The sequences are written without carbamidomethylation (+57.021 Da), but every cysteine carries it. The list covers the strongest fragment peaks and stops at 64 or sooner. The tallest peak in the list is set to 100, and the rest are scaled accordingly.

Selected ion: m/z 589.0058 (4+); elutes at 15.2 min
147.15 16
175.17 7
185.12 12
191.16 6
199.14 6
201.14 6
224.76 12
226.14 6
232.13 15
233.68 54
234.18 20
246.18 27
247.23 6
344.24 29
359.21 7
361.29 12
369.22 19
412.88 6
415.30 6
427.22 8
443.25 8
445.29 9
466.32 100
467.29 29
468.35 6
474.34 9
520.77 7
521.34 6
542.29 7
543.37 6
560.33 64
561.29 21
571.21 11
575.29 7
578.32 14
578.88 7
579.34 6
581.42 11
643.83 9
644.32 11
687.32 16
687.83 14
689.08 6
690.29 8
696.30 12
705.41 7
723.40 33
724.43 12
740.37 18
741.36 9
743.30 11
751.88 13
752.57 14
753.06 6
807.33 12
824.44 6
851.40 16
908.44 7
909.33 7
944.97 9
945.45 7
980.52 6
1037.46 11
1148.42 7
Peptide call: KGSATDYQESMDTDKDDPHGR
Chance of being right: 0.99
Chemical formula: C94H145N29O40S | Precursor mass error: +0.7 ppm | Matched intensity: 62% | Bond coverage: 16 of 20 | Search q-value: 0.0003 | Observed mass: 2351.994 Da | Order taken from the database: K1-A4, T13-D14
Labelled peaks: [(175.17, "y1"), (185.12, "y3(2+)"), (232.13, "y2"), (233.68, "y4(2+)"), (344.24, "b4"), (369.22, "y3"), (412.88, "y7(2+)"), (427.22, "b5-18"), (445.29, "b5"), (466.32, "y4"), (467.29, "y4 13C"), (520.77, "y9(2+)"), (542.29, "b6-18"), (560.33, "b6"), (561.29, "b6 13C"), (578.32, "y10(2+)"), (581.42, "y5"), (643.83, "y11(2+)"), (687.32, "y12(2+)"), (696.30, "y6"), (705.41, "b7-18"), (723.40, "b7"), (724.43, "b7 13C"), (743.30, "y13-17(2+) or y13-18(2+)"), (751.88, "y13(2+)"), (824.44, "y7"), (851.40, "b8"), (980.52, "b9")]

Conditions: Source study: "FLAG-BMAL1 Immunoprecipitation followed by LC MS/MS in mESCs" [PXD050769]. Taxon: Mus musculus. Sample conditions: strain: embryonic stem cells; material: nuclear extract; genotype: FLAG-BMAL1 expressing; treatment: anti-FLAG immunoprecipitation; extract: anti-FLAG pull-down, on-bead tryptic digest. The protein sample was treated with trypsin for digestion. Measured on LTQ Orbitrap (HCD). The fragment scans are low resolution (about ±0.5 m/z).